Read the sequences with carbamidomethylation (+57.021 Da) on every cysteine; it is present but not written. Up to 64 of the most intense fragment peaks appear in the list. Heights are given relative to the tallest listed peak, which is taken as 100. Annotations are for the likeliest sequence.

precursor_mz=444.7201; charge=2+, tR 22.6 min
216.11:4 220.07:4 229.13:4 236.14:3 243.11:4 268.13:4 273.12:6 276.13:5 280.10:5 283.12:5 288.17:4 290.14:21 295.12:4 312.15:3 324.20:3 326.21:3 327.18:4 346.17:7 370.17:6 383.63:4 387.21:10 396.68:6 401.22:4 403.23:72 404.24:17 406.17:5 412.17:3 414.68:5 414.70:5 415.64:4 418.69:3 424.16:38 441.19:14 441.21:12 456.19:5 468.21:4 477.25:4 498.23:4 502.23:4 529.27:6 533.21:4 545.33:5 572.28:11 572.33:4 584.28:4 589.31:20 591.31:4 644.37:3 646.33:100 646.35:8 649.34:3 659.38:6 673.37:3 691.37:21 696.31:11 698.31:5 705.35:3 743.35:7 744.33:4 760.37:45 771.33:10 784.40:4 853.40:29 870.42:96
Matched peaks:
m/z 290.14: y2
m/z 403.23: y3
m/z 589.31: y4
m/z 646.33: y5
m/z 760.37: y6
m/z 243.11: b2
m/z 273.12: y2-NH3
m/z 572.28: y4-NH3
m/z 743.35: y6-NH3
m/z 696.31: b6-H2O
Sequence: QNGWLDR
Confidence: 0.99
Formula: C38H57N13O12 | Monoisotopic mass: 887.4250 Da | Error: +0.8 ppm | Matched intensity: 40% | Bond coverage: 5 of 6 | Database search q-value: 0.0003 | Protein: Cyclic di-GMP effector protein PopA (popA, A0A0H3C8I4) | Residues: 337-343 | Taxon: Caulobacter vibrioides

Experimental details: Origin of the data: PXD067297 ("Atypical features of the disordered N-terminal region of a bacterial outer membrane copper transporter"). Sample from Caulobacter vibrioides NA1000. Experimental condition: strain: NA1000; medium: PYE. Digestion enzyme: trypsin. Acquisition was done on timsTOF Pro.